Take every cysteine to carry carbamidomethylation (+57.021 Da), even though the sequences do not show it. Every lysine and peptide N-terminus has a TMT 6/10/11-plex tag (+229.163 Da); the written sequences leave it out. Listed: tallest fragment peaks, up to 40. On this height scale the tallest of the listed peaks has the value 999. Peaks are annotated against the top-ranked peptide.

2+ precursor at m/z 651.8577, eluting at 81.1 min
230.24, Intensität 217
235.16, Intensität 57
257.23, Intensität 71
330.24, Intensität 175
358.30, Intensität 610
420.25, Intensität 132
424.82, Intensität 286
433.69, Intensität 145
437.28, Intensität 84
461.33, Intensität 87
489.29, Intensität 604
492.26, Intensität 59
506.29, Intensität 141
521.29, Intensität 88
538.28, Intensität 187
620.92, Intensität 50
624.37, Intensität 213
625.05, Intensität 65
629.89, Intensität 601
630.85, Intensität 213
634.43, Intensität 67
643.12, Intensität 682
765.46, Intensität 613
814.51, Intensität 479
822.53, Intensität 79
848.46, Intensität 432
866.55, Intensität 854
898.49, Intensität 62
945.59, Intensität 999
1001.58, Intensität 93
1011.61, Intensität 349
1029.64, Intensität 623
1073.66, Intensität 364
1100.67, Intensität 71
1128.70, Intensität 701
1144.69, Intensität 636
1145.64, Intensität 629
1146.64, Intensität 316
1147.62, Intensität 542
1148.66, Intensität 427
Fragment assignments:
437.28  y3 +YVR
538.28  y4 +T
814.51  y6 +YI
945.59  y7 +M
358.30  b1 +Q
489.29  b2 +M
765.46  b4 +YI
866.55  b5 +T
1029.64  b6 +Y
1128.70  b7 +V
257.23  y2-NH3
420.25  y3-NH3
521.29  y4-NH3
1011.61  b6-H2O
330.24  a1
461.33  a2
624.37  a3
1001.58  a6
1100.67  a7
643.12  prec-H2O++
Likeliest peptide: QMYITYVR
Match probability: 99%
Modifications: only the fixed ones | Molecular formula: C57[13C]4H96N13[15N]O15S | Mass error: +0.3 ppm | Matched intensity: 59% | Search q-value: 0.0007 | Measured neutral mass: 1301.701 Da

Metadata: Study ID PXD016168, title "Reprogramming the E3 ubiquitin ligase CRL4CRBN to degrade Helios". The biological material was derived from Homo sapiens. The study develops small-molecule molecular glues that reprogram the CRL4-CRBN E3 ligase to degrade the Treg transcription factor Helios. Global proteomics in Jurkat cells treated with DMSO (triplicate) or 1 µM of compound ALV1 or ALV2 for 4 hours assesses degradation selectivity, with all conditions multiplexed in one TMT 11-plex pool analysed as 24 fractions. Proteins were proteolysed with trypsin. Fragmentation was carried out by CID, with Orbitrap Fusion Lumos as the instrument. MS2 resolution: low (0.5 m/z tolerance).